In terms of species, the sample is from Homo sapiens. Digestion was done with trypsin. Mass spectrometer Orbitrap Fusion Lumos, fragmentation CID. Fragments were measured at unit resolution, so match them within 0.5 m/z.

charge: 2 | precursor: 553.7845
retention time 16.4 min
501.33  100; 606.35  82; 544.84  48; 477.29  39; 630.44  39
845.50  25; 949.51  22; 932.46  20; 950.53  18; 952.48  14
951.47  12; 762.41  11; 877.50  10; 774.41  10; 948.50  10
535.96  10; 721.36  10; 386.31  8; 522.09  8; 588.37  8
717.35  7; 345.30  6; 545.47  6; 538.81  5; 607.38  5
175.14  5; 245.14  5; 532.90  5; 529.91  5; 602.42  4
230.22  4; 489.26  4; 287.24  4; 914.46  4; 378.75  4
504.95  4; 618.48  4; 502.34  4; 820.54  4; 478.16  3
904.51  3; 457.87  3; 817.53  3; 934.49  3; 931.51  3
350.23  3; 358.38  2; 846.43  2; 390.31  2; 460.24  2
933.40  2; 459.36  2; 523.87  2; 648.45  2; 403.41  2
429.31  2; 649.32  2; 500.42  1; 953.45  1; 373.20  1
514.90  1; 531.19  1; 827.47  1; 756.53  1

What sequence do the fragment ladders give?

A neutral mass of 1105.554 Da follows from the precursor at m/z 553.7845 with charge 2+.

y ladder, read from the C-terminal end, beginning with water plus a proton (19.018):
y1 175.14: +156.12 = R
y(n) 390.31: +215.17 = tentatively N + T, or Q + S, order unknown
y(n) 477.29: +86.98 = S
y(n) 606.35: +129.06 = E
y(n) 721.36: +115.01 = D
y(n) 820.54: +99.18 = V
Last y ion to whole peptide (MH+): 286.02 = G with the terminal +229.16

Stepping through the b ions from the N-terminus, beginning from a proton (1.007):
b1 287.24: +286.23 = G with the terminal +229.16
b2 386.31: +99.07 = V
b3 501.33: +115.02 = D
b4 630.44: +129.11 = E
b5 717.35: +86.91 = S
b6 774.41: +57.06 = G
b7 845.50: +71.09 = A
b8 932.46: +86.96 = S
Step from the final b ion to the whole peptide (MH+ - H2O): 156.09 = R

The spectrum matches (tmt)-GVDESGASR, whose calculated mass is 1105.557 Da.

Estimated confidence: 0.99
Ion assignments: 175.14 -> y(1); 245.14 -> y(2)-17; 287.24 -> b(1); 358.38 -> a(2); 386.31 -> b(2); 390.31 -> y(4); 460.24 -> y(5)-17; 477.29 -> y(5); 478.16 -> y(5) iso1; 501.33 -> b(3); 502.34 -> b(3) iso1; 544.84 -> precursor-18^2; 588.37 -> y(6)-18; 602.42 -> a(4); 606.35 -> y(6); 607.38 -> y(6) iso1; 630.44 -> b(4); 717.35 -> b(5); 721.36 -> y(7); 774.41 -> b(6); 820.54 -> y(8); 827.47 -> b(7)-18; 845.50 -> b(7); 846.43 -> b(7) iso1; 904.51 -> a(8); 914.46 -> b(8)-18; 932.46 -> b(8); 933.40 -> b(8) iso1